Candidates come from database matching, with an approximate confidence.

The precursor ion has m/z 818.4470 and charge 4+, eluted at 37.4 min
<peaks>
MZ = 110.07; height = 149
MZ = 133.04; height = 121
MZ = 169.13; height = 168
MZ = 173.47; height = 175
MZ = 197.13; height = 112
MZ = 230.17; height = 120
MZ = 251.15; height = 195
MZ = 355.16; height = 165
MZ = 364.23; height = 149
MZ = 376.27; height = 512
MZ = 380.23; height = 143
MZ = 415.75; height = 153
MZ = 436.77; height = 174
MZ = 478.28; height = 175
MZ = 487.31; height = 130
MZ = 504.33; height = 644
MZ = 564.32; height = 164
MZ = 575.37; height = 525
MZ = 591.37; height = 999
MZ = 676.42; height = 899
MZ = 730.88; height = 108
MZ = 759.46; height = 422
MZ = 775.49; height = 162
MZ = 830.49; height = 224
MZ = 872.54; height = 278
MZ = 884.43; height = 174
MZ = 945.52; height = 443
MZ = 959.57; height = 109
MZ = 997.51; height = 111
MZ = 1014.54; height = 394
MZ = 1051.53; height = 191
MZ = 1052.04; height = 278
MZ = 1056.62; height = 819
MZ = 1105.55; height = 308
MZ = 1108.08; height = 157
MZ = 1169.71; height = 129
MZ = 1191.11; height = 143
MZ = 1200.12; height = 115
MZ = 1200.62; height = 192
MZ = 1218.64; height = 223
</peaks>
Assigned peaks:
y1 +K[TMT6plex] 376.27
y2 +Q 504.33
y3 +A 575.37
y4 +T 676.42
y5 +V 775.49
y6 +P 872.54
y6^2+ 436.77
y7 +S 959.57
y8 +P 1056.62
y9 +L 1169.71
b2 +[TMT6plex]-TF 478.28
b3 +L 591.37
b5 +PA 759.46
b6 +A 830.49
b7 +D 945.52
b8 +C[Carbamidomethyl] 1105.55
b9 +L 1218.64
b16^2+ 1051.53
b17^2+ +L 1108.08
b19^2+ +PS 1200.12
y2-17 487.31
b9-18 1200.62
b19-18^2+ 1191.11
int(PV-28) 169.13
int(PV) 197.13
int(LH) 251.15
int(PAAD) 355.16
int(ILH) 364.23
imm(H) 110.07
imm(C(cam)) 133.04
intact tag 230.17
b16^2+ iso1 1052.04
Proposed peptide: [TMT6plex]-TFLPAADC[Carbamidomethyl]LLEM[Oxidation]MILHLPSPVTAQK[TMT6plex] - 50%; alternatively [TMT6plex]-TFLPAADC[Carbamidomethyl]LLEMM[Oxidation]ILHLPSPVTAQK[TMT6plex] - 50%
The doubt is over which residue is modified.
From protein: Elongation factor 2 (CTHT_0033570, G0S5T7)
Residues: 328-352
Organism: Chaetomium thermophilum

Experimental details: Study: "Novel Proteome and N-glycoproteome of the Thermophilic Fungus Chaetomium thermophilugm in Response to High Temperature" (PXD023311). Derived from Thermochaetoides thermophila. Sample conditions: strain: CGMCC 3.17990; material: mycelium; medium: CCM medium; time: 3 days growth; temperature: 30, 50 and 55 °C mixed in one TMT set; fraction: 15. The peptides result from digestion with trypsin. The instrument was Q Exactive Plus, and the fragmentation method was HCD.